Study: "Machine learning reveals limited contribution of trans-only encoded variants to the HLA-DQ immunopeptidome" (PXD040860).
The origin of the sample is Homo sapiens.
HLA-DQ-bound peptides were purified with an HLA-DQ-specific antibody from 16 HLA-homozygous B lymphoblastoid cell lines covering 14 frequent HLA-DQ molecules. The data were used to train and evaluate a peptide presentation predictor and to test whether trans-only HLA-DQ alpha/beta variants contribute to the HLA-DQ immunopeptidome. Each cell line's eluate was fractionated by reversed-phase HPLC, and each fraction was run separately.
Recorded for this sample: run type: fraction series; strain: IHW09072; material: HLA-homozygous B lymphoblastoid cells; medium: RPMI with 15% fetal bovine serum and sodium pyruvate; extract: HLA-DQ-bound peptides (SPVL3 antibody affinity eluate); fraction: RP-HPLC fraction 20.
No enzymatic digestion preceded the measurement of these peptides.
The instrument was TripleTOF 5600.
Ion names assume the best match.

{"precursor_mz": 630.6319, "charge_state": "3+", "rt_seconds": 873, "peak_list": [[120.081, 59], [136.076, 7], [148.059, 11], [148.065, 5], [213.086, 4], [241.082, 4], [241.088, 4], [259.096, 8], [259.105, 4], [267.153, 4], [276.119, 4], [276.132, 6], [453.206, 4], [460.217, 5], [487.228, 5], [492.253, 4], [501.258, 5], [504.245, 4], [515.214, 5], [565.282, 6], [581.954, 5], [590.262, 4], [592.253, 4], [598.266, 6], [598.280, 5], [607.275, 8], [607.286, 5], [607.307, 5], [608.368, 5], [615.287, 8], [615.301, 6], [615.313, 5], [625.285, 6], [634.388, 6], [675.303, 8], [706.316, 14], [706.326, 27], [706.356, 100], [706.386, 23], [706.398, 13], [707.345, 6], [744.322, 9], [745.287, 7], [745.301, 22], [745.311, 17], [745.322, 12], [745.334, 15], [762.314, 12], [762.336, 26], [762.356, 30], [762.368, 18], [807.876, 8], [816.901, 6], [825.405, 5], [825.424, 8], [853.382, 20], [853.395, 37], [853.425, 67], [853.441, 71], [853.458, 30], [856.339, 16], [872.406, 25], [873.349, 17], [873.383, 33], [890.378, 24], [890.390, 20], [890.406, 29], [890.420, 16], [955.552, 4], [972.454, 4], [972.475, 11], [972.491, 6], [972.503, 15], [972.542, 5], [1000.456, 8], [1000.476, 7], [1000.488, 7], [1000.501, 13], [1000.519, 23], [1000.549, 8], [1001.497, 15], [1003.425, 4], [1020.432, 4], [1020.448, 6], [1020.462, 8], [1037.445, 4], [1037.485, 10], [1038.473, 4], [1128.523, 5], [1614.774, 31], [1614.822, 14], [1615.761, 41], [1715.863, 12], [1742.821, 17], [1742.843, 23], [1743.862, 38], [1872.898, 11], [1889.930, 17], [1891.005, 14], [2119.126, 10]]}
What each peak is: 148.059 [y1 +E], 276.119 [y2 +Q], 675.303 [y5 +REN], 762.336 [y6 +S], 890.390 [y7 +Q], 1037.445 [y8 +F], 744.322 [y12²⁺], 706.356 [b6], 853.425 [b7 +F], 1000.488 [b8 +F], 1128.523 [b9 +Q], 1614.774 [b13], 807.876 [b13²⁺], 1742.821 [b14 +Q], 259.096 [y2-NH3], 745.311 [y6-NH3], 872.406 [y7-H2O], 873.383 [y7-NH3], 1020.432 [y8-NH3], 825.424 [a7], 972.491 [a8], 460.217 [RSTD internal], 487.228 [SREN internal], 492.253 [FRST internal], 120.081 [imm. F], 1615.761 [b13+i]
Peptide call: VFRSTDFFQSRENQE (99%)
PTMs: none
Elemental formula: C82H120N24O28
Calculated monoisotopic mass: 1888.8704 Da
Mass error: +1.8 ppm
Share of listed intensity explained: 37%
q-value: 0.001
From protein: Sortilin-related receptor (SORL1, Q92673)
Measured neutral mass: 1888.874 Da